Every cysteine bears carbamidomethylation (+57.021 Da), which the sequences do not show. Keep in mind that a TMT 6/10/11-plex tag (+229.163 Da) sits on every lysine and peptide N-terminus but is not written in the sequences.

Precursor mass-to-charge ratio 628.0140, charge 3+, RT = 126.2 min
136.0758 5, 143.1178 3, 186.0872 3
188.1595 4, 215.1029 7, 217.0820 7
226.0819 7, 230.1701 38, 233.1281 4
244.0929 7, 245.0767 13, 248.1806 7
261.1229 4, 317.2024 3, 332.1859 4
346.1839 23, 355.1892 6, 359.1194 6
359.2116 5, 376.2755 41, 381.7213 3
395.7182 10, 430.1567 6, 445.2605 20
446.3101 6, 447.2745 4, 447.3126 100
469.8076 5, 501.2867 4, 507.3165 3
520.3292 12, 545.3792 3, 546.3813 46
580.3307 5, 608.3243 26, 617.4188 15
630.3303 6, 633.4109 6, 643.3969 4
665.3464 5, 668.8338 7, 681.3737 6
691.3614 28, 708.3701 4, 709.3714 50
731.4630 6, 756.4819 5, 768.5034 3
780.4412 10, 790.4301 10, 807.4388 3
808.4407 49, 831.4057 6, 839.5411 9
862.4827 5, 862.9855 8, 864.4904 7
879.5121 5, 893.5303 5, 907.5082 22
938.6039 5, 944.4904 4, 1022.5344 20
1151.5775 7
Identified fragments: 136.0758 [imm(Y)] | 186.0872 [int(NA)] | 215.1029 [int(VD)] | 217.0820 [int(DE-CO)] | 226.0819 [int(EN-H2O)] | 230.1701 [whole tag] | 244.0929 [int(EN)] | 245.0767 [int(DE)] | 317.2024 [b1] | 359.1194 [int(DEN)] | 376.2755 [y1] | 430.1567 [int(DENA)] | 445.2605 [b2] | 447.3126 [y2] | 546.3813 [y3] | 580.3307 [a3] | 608.3243 [b3] | 617.4188 [y4] | 681.3737 [a4] | 691.3614 [b4-H2O] | 709.3714 [b4] | 731.4630 [y5] | 780.4412 [a5] | 790.4301 [b5-H2O] | 808.4407 [b5] | 879.5121 [a6] | 907.5082 [b6] | 1022.5344 [b7] | 1151.5775 [b8]
Possible identities: {"SQYTVVDENAVAK": "very high, 99%"}
Modified residues: only the fixed ones; Molecular formula: C77[13C]8H138N18[15N]2O27; Monoisotopic mass: 1881.0249 Da; Error: -2.5 ppm; Matched intensity: 74%; Precursor neutral mass: 1881.020 Da; Peptide ends: one end was not made by the enzyme; Stretches of unproven order: none

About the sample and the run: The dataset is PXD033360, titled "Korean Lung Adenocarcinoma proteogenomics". Material from Homo sapiens was analysed. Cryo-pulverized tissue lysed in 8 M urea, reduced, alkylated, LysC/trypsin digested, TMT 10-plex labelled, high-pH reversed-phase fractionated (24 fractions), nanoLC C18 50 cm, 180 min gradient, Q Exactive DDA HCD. Recorded for this sample: material: lung tissue; clinical group: never-smoker lung adenocarcinoma without EGFR or ALK alteration; extract: tryptic peptides, high-pH reversed-phase fraction, global proteome; fraction: 7. enzyme=trypsin. Peptides were fragmented with HCD and the spectra were recorded on Q Exactive.